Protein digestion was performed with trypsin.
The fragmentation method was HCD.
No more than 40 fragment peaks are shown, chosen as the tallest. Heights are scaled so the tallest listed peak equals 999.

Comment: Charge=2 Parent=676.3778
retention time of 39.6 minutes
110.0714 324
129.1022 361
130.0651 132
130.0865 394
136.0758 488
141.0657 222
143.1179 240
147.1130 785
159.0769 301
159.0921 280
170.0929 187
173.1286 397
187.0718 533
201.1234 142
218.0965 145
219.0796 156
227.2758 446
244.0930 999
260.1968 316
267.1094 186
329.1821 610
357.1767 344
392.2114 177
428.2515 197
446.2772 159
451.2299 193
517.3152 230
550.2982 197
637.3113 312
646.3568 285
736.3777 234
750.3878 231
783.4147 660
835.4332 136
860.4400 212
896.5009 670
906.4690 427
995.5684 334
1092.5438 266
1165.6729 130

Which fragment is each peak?
147.1130 (y_1); 260.1968 (y_2); 446.2772 (y_3); 517.3152 (y_4); 646.3568 (y_5); 783.4147 (y_6); 392.2114 (y_6^2+); 896.5009 (y_7); 995.5684 (y_8); 1165.6729 (y_10); 187.0718 (b_2); 244.0930 (b_3); 357.1767 (b_4); 835.4332 (b_8); 906.4690 (b_9); 1092.5438 (b_10); 129.1022 (y_1-H2O); 130.0865 (y_1-NH3); 159.0769 (a_2); 329.1821 (a_4); 267.1094 (int. HE); 451.2299 (int. LHEA); 110.0714 (H immonium); 159.0921 (W immonium)

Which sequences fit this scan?
GEGLVLHEAWLK
Confidence: 90%

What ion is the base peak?
Identity of m/z 244.0930: b_3 - the first 3 residues (GEG), charge 1+.

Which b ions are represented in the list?
b2, b3, b4, b8, b9 and b10.

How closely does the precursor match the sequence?
Error in ppm: +8.5 (calculated m/z 676.3721).